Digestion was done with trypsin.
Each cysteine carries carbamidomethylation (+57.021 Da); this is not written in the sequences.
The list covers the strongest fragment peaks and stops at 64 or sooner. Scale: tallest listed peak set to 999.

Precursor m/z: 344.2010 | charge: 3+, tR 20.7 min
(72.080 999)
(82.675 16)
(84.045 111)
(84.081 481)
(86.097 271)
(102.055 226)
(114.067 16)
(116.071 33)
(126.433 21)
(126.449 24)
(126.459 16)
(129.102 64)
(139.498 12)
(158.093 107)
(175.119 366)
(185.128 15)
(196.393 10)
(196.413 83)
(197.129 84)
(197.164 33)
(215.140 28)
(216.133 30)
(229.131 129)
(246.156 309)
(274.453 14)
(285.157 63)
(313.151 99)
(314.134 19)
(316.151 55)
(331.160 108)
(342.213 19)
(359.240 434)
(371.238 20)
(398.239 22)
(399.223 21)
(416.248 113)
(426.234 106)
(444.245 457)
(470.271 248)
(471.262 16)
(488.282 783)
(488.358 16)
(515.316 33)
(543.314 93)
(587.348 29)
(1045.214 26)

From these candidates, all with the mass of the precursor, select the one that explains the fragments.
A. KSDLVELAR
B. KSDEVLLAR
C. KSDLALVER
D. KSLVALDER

Best fit: A
Matches (b and y ions) = 9 for A, 5 for B, 5 for C and 2 for D.

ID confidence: very high, 99%
Annotation:
72.080 → immonium V
84.045 → immonium E-H2O
84.081 → immonium K-NH3
86.097 → immonium L/I
102.055 → immonium E
158.093 → y1-NH3
175.119 → y1
185.128 → internal LA
216.133 → b2
229.131 → y2-NH3
246.156 → y2
313.151 → b3-H2O
314.134 → b3-NH3
316.151 → internal SDL
331.160 → b3
342.213 → y3-NH3
359.240 → y3
416.248 → a4
426.234 → b4-H2O
444.245 → b4
470.271 → y4-H2O
488.282 → y4
515.316 → a5
543.314 → b5
587.348 → y5